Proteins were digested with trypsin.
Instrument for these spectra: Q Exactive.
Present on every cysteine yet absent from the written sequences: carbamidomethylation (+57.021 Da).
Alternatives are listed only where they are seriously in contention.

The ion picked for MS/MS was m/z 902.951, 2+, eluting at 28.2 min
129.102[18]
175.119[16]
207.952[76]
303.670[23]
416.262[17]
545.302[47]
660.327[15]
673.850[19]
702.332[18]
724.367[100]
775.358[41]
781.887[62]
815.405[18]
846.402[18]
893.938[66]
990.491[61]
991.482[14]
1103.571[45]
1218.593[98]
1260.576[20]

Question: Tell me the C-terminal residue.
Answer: Arginine, written R.

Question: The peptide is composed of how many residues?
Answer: The peptide has 16 residues.

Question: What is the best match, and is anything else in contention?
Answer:
1) IEDTKDLSKDDEGALR [near certain, 99%]

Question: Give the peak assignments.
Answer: y1 = 175.12, y4 = 416.26, y5 = 545.30, y6 = 660.33, y12^2+ = 673.85, b6 = 702.33, y13^2+ = 724.37, y7 = 775.36, y14^2+ = 781.89, b7 = 815.41, y15^2+ = 846.40, precursor-H2O^2+ = 893.94, y9 = 990.49, y10 = 1103.57, y11 = 1218.59, b11 = 1260.58

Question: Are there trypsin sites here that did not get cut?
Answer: 2 in total, after K5 and K9.

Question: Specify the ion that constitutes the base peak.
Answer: m/z 724.367, ion y13^2+, the last 13 residues (TKDLSKDDEGALR), charge 2+.

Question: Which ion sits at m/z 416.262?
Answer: Peak m/z 416.262 -> y4: the last 4 residues (GALR), charge 1+.

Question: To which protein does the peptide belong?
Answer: ATP synthase subunit alpha (atpA, A0AA88ZC54, Burkholderia cepacia), residues 486 to 501 (shared; other genes: 1).